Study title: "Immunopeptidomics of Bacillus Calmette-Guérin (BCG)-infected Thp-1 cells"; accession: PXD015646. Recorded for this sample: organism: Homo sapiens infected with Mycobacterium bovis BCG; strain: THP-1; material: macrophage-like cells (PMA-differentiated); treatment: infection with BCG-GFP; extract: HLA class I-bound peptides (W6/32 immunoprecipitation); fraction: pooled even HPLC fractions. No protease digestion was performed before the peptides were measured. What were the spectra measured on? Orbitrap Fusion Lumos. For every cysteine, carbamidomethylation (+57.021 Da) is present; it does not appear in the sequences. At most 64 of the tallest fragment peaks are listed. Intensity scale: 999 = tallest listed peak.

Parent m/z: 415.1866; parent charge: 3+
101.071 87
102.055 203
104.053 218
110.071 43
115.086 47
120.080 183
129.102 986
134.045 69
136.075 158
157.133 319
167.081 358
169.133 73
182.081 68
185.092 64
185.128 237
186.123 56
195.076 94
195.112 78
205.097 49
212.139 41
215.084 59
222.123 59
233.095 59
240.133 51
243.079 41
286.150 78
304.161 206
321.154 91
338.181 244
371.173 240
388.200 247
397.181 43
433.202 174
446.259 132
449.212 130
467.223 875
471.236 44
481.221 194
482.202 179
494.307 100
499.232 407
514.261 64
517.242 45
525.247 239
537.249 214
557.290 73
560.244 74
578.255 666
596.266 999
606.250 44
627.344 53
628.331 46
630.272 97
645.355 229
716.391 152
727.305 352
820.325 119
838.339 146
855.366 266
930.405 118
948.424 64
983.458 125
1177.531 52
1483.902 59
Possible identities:
- EMKQMEERY	near certain, 99%
Error: +0.5 ppm; Matched intensity: 51%; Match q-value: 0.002; Neutral mass: 1242.538 Da; Order not shown by the fragments: E1-M2
Peak identities: 101.071 -> imm(Q), 102.055 -> a1, 104.053 -> imm(M), 136.075 -> imm(Y), 182.081 -> y1, 233.095 -> a2, 243.079 -> b2-H2O, 286.150 -> ER internal, 321.154 -> y2-NH3, 338.181 -> y2, 371.173 -> b3-H2O, 388.200 -> MKQ internal, 449.212 -> y3-H2O, 467.223 -> y3, 499.232 -> b4-H2O, 517.242 -> b4, 578.255 -> y4-H2O, 596.266 -> y4, 630.272 -> b5-H2O, 727.305 -> y5, 838.339 -> y6-NH3, 855.366 -> y6, 983.458 -> y7